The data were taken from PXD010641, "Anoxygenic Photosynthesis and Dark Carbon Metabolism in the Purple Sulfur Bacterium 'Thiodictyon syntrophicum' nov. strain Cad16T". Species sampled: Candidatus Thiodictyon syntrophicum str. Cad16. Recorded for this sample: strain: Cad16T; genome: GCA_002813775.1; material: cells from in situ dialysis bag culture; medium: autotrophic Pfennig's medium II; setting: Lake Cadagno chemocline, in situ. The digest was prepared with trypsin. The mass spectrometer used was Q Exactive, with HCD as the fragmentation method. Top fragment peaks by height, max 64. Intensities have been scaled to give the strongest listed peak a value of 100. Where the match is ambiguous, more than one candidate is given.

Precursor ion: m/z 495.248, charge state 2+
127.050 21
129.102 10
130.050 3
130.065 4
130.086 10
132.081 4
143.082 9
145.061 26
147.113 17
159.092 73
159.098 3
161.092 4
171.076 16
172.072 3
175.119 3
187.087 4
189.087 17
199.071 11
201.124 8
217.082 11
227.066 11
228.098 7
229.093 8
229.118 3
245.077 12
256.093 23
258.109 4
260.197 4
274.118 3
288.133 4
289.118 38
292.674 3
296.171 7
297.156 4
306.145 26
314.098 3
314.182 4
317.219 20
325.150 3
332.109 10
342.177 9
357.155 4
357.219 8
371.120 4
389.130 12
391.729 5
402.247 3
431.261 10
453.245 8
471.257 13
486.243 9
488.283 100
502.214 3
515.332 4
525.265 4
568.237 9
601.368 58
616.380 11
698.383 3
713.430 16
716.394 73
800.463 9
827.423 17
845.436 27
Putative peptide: GSEDLGNGLK
Probability correct: 0.99
Other possibilities: nothing close
Modified residues: none
Chemical formula: C40H68N12O17
Calculated monoisotopic mass: 988.4825 Da
Backbone bonds with an ion: 8 of 9
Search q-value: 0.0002
Source protein: Porin domain-containing protein (THSYN_28225, A0A2K8UHC5)
Residues: 240-249
Organism: Candidatus Thiodictyon
Interpreted peaks:
147.113	y1
260.197	y2
317.219	y3
431.261	y4
488.283	y5
601.368	y6
716.394	y7
845.436	y8
145.061	b2
389.130	b4
502.214	b5
129.102	y1-H2O
130.086	y1-NH3
471.257	y5-NH3
292.674	y6-NH3^2+
698.383	y7-H2O
827.423	y8-H2O
127.050	b2-H2O
256.093	b3-H2O
371.120	b4-H2O
486.243	parent-H2O^2+
172.072	int GN
189.087	int SE-CO
199.071	int SE-H2O
201.124	int DL-CO
217.082	int SE
227.066	int ED-H2O
229.093	int GNG
229.118	int DL
245.077	int ED
314.098	int SED-H2O
332.109	int SED
342.177	int LGNG